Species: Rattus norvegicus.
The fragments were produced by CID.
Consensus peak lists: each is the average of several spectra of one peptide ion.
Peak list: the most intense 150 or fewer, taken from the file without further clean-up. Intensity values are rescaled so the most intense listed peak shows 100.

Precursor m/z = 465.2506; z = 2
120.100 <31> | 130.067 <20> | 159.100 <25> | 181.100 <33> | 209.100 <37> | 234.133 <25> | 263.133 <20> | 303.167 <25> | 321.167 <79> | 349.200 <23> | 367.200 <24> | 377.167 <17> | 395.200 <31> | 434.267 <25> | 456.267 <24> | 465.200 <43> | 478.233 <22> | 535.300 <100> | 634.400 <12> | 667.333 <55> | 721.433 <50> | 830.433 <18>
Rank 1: Q(-17.03)PSVTISSK
Est. probability: 99%
Chemical formula: C40H68N10O15
Monoisotopic mass: 928.4866 Da
Matched intensity: 65%
Cleavages seen: 5 of 8
From protein: Neurofilament medium polypeptide (Nefm, P12839)
Location: 427-435
Order taken from the database: Q1-P2, S7-K9
Fragment annotation: 321.167 y3 | 434.267 y4 | 535.300 y5 | 634.400 y6 | 721.433 y7 | 209.100 b2 | 395.200 b4 | 303.167 y3-18 | 377.167 b4-18 | 478.233 b5-18 | 181.100 a2 | 367.200 a4 | 456.267 parent-18^2